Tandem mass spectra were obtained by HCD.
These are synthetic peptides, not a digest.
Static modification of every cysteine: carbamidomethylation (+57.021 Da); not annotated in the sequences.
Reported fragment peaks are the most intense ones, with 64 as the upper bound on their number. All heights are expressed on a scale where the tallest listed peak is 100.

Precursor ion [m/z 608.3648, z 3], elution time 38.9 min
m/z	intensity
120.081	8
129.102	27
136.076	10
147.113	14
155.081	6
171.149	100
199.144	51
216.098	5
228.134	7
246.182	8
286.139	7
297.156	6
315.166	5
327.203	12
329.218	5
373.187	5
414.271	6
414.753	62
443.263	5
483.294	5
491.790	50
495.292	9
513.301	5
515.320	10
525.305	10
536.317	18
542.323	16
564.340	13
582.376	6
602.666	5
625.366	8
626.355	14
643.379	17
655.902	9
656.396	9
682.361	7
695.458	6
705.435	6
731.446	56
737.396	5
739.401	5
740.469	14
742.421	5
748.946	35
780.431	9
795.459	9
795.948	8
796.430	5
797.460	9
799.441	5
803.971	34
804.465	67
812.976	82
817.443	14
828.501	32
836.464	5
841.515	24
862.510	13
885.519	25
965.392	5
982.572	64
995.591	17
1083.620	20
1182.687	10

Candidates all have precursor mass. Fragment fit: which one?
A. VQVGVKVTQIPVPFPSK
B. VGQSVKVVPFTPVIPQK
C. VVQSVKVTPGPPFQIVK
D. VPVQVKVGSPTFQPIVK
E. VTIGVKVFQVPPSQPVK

(C)
Looking at matched b and y ions, we get 7 for A, 2 for B, 22 for C, 4 for D and 3 for E.

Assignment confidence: 99%
Fragment matches:
* 120.081 = F immonium
* 129.102 = y1-H2O
* 147.113 = y1
* 155.081 = internal-PG
* 171.149 = a2
* 199.144 = b2
* 216.098 = internal-QS
* 228.134 = internal-VQ
* 246.182 = y2
* 297.156 = internal-VQS-H2O
* 315.166 = internal-VQS
* 327.203 = b3
* 329.218 = internal-KVT
* 373.187 = internal-PFQ
* 414.271 = internal-SVKV
* 414.753 = y7++
* 443.263 = y8++
* 491.790 = y9++
* 495.292 = b5-H2O
* 513.301 = b5
* 542.323 = y15+++
* 655.902 = y12++
* 705.435 = y13++
* 731.446 = y6
* 740.469 = b7
* 748.946 = y14++
* 803.971 = y15-H2O++
* 804.465 = y15-NH3++
* 812.976 = y15++
* 828.501 = y7
* 841.515 = b8
* 862.510 = y16++
* 885.519 = y8
* 982.572 = y9
* 995.591 = b10
* 1083.620 = y10
* 1182.687 = y11